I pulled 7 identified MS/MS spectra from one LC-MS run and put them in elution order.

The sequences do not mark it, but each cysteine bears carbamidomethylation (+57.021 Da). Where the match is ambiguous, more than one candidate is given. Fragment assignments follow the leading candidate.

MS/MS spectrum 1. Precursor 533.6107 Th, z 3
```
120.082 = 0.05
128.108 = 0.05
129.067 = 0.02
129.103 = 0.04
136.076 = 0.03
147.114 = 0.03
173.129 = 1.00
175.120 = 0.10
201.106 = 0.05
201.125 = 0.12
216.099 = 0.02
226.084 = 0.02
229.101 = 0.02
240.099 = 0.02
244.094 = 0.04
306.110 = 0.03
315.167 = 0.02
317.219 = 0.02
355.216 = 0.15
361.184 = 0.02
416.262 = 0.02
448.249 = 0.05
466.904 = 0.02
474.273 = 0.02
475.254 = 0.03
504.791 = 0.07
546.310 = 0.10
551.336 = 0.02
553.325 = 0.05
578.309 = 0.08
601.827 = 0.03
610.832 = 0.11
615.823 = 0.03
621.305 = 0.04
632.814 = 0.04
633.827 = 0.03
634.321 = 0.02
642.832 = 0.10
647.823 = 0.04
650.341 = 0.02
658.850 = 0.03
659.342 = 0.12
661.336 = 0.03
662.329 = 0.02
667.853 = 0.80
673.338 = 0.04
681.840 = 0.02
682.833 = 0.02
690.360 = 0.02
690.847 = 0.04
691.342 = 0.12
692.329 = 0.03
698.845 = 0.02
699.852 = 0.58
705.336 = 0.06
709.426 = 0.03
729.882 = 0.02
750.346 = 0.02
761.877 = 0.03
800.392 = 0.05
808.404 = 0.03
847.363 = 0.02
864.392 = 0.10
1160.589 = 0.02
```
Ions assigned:
| m/z | ion |
|---|---|
| 175.120 | y1 +R |
| 416.262 | y3 +LQ |
| 553.325 | y4 +H |
| 709.426 | y5 +R |
| 355.216 | y5++ |
| 448.249 | y7++ +AD |
| 504.791 | y8++ +L |
| 578.309 | y9++ +M[+15.9949] |
| 642.832 | y10++ +E |
| 699.852 | y11++ +N |
| 466.904 | y11+++ |
| 201.125 | b2 +SI |
| 315.167 | b3 +N |
| 546.310 | y9-CH4SO++ |
| 610.832 | y10-CH4SO++ |
| 633.827 | y10-H2O++ |
| 634.321 | y10-NH3++ |
| 667.853 | y11-CH4SO++ |
| 690.847 | y11-H2O++ |
| 691.342 | y11-NH3++ |
| 173.129 | a2 |
| 216.099 | internal NE-CO |
| 226.084 | internal NE-H2O |
| 244.094 | internal NE |
Candidate: SINEM[+15.9949]LADRHLQR
Posterior probability: 0.99
Also possible: -
Bonds covered: 9 of 12
Taxon: Homo sapiens

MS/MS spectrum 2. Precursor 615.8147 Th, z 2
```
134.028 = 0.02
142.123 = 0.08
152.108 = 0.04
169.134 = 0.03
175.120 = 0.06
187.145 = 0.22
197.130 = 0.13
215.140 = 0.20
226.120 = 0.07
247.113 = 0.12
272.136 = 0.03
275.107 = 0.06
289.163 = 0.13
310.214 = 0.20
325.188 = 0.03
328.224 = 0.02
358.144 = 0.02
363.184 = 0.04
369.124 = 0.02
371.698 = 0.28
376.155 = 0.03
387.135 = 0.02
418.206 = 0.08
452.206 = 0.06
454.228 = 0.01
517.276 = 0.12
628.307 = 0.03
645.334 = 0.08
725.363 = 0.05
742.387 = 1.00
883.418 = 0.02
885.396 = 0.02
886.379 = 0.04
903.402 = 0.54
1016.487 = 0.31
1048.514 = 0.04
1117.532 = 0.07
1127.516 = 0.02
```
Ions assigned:
| m/z | ion |
|---|---|
| 175.120 | y1 +R |
| 289.163 | y2 +N |
| 418.206 | y3 +E |
| 517.276 | y4 +V |
| 903.402 | y7 +CPQ[+0.9840] |
| 452.206 | y7++ |
| 1016.487 | y8 +I |
| 1117.532 | y9 +T |
| 215.140 | b2 +LT |
| 328.224 | b3 +I |
| 272.136 | y2-NH3 |
| 628.307 | y5-H2O |
| 725.363 | y6-H2O |
| 363.184 | y6-H2O++ |
| 885.396 | y7-H2O |
| 886.379 | y7-NH3 |
| 197.130 | b2-H2O |
| 310.214 | b3-H2O |
| 187.145 | a2 |
| 387.135 | internal CPQ[+0.9840] |
Candidate: LTICPQ[+0.9840]VENR
Posterior probability: 0.99
Also possible: -
Bonds covered: 7 of 9
Taxon: Homo sapiens

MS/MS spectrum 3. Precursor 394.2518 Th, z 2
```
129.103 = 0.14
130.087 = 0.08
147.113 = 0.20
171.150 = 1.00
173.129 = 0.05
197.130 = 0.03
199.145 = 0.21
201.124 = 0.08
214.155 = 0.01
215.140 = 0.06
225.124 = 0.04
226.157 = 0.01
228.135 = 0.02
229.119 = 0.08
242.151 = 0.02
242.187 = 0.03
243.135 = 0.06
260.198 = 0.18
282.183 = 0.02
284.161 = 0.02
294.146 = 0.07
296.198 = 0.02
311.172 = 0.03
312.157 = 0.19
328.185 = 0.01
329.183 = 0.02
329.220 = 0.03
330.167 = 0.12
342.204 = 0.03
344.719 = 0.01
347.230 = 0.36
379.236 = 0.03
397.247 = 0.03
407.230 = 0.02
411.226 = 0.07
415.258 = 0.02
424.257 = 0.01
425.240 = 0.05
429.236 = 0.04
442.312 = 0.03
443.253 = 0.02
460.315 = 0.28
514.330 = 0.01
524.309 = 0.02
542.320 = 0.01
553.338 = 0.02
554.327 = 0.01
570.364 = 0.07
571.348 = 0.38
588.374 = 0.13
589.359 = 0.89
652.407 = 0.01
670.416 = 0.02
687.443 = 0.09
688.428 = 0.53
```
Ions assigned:
| m/z | ion |
|---|---|
| 147.113 | y1 +K |
| 260.198 | y2 +L |
| 347.230 | y3 +S |
| 460.315 | y4 +L |
| 589.359 | y5 +Q[+0.9840] |
| 688.428 | y6 +V |
| 344.719 | y6++ |
| 199.145 | b2 +VV |
| 328.185 | b3 +Q[+0.9840] |
| 129.103 | y1-H2O |
| 130.087 | y1-NH3 |
| 242.187 | y2-H2O |
| 329.220 | y3-H2O |
| 571.348 | y5-H2O |
| 670.416 | y6-H2O |
| 171.150 | a2 |
| 173.129 | internal LS-CO |
| 201.124 | internal LS |
| 215.140 | internal Q[+0.9840]L-CO |
| 229.119 | internal VQ[+0.9840] |
| 243.135 | internal Q[+0.9840]L |
| 312.157 | internal Q[+0.9840]LS-H2O |
| 330.167 | internal Q[+0.9840]LS |
| 342.204 | internal VQ[+0.9840]L |
| 429.236 | internal VQ[+0.9840]LS |
| 443.253 | internal Q[+0.9840]LSL |
Candidate: VVQ[+0.9840]LSLK
Posterior probability: 0.99
Also possible: -
Bonds covered: 6 of 6
Taxon: Homo sapiens

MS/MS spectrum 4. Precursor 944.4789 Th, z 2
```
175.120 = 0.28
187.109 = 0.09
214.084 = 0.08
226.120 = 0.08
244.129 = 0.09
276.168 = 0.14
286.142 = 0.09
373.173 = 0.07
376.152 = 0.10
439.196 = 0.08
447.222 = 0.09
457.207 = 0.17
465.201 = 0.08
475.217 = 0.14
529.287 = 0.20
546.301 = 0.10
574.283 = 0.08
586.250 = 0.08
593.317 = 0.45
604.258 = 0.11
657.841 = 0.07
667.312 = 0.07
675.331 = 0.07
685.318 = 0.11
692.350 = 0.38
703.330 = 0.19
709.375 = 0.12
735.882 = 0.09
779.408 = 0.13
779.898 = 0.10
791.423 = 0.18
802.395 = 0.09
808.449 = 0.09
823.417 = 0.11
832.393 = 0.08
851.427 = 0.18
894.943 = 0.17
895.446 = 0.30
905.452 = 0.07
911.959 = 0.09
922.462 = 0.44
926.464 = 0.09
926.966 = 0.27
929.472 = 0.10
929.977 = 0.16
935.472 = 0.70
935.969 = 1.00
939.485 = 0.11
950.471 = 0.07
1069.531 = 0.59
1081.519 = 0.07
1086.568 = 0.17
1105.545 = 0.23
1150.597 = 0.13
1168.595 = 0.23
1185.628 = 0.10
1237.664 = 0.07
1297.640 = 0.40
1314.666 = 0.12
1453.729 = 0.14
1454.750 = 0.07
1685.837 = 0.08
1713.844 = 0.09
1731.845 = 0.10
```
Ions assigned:
| m/z | ion |
|---|---|
| 175.120 | y1 +R |
| 276.168 | y2 +T |
| 709.375 | y5 +YNR |
| 808.449 | y6 +V |
| 939.485 | y7 +M |
| 1086.568 | y8 +F |
| 1185.628 | y9 +V |
| 593.317 | y9++ |
| 1314.666 | y10 +E |
| 657.841 | y10++ |
| 735.882 | y12++ +GV |
| 779.408 | y13++ +S |
| 851.427 | y15++ +GS |
| 894.943 | y16++ +S |
| 187.109 | b2 +VS |
| 244.129 | b3 +G |
| 475.217 | b6 +SSG |
| 574.283 | b7 +V |
| 703.330 | b8 +E |
| 802.395 | b9 +V |
| 1713.844 | b16 |
| 529.287 | y4-NH3 |
| 692.350 | y5-NH3 |
| 791.423 | y6-NH3 |
| 922.462 | y7-NH3 |
| 1069.531 | y8-NH3 |
| 1168.595 | y9-NH3 |
| 1297.640 | y10-NH3 |
| 1453.729 | y12-NH3 |
| 226.120 | b3-H2O |
| 457.207 | b6-H2O |
| 685.318 | b8-H2O |
| 447.222 | a6 |
| 675.331 | a8 |
| 1685.837 | a16 |
| 935.472 | prec-H2O++ |
| 935.969 | prec-NH3++ |
| 286.142 | internal GVE |
| 373.173 | internal SGVE |
| 895.446 | y16++ 13C |
Candidate: VSGSSGVEVFMVYNRTR
Posterior probability: 0.99
Also possible: -
Bonds covered: 14 of 16
Taxon: Homo sapiens

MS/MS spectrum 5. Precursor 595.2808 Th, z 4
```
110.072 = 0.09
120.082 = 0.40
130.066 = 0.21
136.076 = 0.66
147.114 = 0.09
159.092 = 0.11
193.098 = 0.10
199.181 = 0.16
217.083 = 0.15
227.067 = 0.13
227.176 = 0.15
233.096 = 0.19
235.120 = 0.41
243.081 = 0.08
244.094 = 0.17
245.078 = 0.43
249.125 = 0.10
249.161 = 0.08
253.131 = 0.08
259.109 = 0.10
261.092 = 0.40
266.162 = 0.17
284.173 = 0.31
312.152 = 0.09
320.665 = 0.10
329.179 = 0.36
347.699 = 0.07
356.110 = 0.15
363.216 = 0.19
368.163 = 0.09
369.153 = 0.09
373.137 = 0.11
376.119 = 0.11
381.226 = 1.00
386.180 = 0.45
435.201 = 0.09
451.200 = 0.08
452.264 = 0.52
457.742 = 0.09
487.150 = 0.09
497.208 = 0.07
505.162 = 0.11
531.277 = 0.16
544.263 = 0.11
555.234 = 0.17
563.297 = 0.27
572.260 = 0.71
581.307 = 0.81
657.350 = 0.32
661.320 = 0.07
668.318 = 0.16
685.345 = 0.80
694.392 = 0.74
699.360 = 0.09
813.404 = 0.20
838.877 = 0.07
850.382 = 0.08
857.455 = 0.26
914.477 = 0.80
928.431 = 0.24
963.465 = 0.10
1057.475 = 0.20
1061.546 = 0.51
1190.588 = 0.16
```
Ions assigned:
| m/z | ion |
|---|---|
| 147.114 | y1 +K |
| 284.173 | y2 +H |
| 381.226 | y3 +P |
| 452.264 | y4 +A |
| 581.307 | y5 +E |
| 694.392 | y6 +I |
| 347.699 | y6++ |
| 857.455 | y7 +Y |
| 914.477 | y8 +G |
| 457.742 | y8++ |
| 1061.546 | y9 +F |
| 531.277 | y9++ |
| 1190.588 | y10 +E |
| 661.320 | y11++ +M |
| 386.180 | b3 +NDR |
| 572.260 | b4 +W |
| 685.345 | b5 +I |
| 813.404 | b6 +Q |
| 928.431 | b7 +D |
| 1057.475 | b8 +E |
| 266.162 | y2-H2O |
| 363.216 | y3-H2O |
| 563.297 | y5-H2O |
| 838.877 | y14-NH3++ |
| 369.153 | b3-NH3 |
| 555.234 | b4-NH3 |
| 668.318 | b5-NH3 |
| 544.263 | a4 |
| 657.350 | a5 |
| 217.083 | internal DE-CO |
| 227.067 | internal DE-H2O |
| 233.096 | internal EM-CO |
| 235.120 | internal PH |
| 243.081 | internal EM-H2O |
| 244.094 | internal QD |
| 245.078 | internal DE |
| 261.092 | internal EM |
| 368.163 | internal FGY |
| 373.137 | internal QDE |
| 376.119 | internal DEM |
| 435.201 | internal EAPH |
| 497.208 | internal EFGY |
| 505.162 | internal DEME |
| 110.072 | immonium H |
| 120.082 | immonium F |
| 136.076 | immonium Y |
| 159.092 | immonium W |
Candidate: NDRWIQDEMEFGYIEAPHK
Posterior probability: 0.99
Also possible: -
Bonds covered: 16 of 18
Taxon: Homo sapiens

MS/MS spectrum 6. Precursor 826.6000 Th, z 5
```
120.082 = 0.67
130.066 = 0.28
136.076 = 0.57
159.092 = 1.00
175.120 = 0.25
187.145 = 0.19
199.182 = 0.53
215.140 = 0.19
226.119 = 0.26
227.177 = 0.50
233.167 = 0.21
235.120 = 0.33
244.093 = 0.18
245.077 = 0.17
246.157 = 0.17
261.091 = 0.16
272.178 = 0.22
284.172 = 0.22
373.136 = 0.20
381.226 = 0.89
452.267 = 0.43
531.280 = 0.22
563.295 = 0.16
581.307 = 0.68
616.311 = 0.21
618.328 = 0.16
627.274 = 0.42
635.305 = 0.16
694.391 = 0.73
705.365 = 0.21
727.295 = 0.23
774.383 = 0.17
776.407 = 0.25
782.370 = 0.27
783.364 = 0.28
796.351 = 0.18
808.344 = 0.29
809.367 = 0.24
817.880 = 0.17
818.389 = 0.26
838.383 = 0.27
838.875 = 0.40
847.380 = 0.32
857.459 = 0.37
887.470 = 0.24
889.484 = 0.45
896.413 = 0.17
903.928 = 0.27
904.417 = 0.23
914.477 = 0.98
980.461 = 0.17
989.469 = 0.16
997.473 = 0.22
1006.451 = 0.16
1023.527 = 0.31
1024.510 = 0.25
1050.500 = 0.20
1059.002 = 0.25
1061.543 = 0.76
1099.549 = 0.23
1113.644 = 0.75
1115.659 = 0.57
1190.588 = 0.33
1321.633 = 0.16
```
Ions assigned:
| m/z | ion |
|---|---|
| 284.172 | y2 +HK |
| 381.226 | y3 +P |
| 452.267 | y4 +A |
| 581.307 | y5 +E |
| 694.391 | y6 +I |
| 857.459 | y7 +Y |
| 914.477 | y8 +G |
| 1061.543 | y9 +F |
| 531.280 | y9++ |
| 1190.588 | y10 +E |
| 774.383 | y13++ +DEI |
| 980.461 | b23+++ |
| 563.295 | y5-H2O |
| 373.136 | internal QDE |
| 120.082 | immonium F |
| 136.076 | immonium Y |
| 159.092 | immonium W |
Candidate: TNCELKVCFQYLNRGDRWIQDEIEFGYIEAPHK
Posterior probability: 0.90
Also possible: -
Bonds covered: 10 of 32
Taxon: Homo sapiens

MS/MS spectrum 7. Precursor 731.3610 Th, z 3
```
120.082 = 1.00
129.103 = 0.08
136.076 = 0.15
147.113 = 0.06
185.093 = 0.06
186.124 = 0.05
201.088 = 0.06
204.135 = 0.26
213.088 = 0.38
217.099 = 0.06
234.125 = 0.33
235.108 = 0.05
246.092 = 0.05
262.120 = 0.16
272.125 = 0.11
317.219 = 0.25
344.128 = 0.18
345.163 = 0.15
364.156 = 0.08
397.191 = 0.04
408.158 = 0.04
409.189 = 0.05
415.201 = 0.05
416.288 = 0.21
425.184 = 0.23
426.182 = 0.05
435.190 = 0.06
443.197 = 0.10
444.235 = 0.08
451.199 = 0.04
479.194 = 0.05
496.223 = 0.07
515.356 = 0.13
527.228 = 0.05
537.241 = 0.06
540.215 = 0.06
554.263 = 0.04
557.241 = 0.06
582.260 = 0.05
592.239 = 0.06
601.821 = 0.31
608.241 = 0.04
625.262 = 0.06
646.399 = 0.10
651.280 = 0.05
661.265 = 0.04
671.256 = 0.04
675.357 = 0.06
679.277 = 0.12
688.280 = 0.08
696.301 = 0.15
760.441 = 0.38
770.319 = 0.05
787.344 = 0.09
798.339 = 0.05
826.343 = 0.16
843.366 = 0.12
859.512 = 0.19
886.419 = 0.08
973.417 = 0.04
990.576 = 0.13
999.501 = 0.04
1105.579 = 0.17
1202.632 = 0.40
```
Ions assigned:
| m/z | ion |
|---|---|
| 147.113 | y1 +K |
| 204.135 | y2 +G |
| 317.219 | y3 +L |
| 416.288 | y4 +V |
| 515.356 | y5 +V |
| 646.399 | y6 +M |
| 760.441 | y7 +N |
| 859.512 | y8 +V |
| 1105.579 | y10 +DM |
| 1202.632 | y11 +P |
| 601.821 | y11++ |
| 675.357 | y12++ +F |
| 262.120 | b2 +NF |
| 425.184 | b3 +Y |
| 496.223 | b4 +A |
| 625.262 | b5 +E |
| 696.301 | b6 +A |
| 843.366 | b7 +F |
| 129.103 | y1-H2O |
| 186.124 | y2-H2O |
| 408.158 | b3-NH3 |
| 479.194 | b4-NH3 |
| 608.241 | b5-NH3 |
| 679.277 | b6-NH3 |
| 826.343 | b7-NH3 |
| 973.417 | b8-NH3 |
| 234.125 | a2 |
| 397.191 | a3 |
| 185.093 | internal PD-CO |
| 201.088 | internal AE |
| 213.088 | internal PD |
| 235.108 | internal YA |
| 246.092 | internal NM |
| 272.125 | internal AEA |
| 344.128 | internal PDM |
| 345.163 | internal MVN |
| 435.190 | internal YAEA |
| 443.197 | internal PDMV |
| 557.241 | internal PDMVN |
| 688.280 | internal PDMVNM |
| 120.082 | immonium F |
| 136.076 | immonium Y |
Candidate: NFYAEAFFPDMVNMVVLGK
Posterior probability: 0.99
Also possible: -
Bonds covered: 16 of 18
Taxon: Homo sapiens

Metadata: The biological source of the sample is Homo sapiens. Protein digestion was performed with trypsin. For these spectra the fragmentation method was HCD.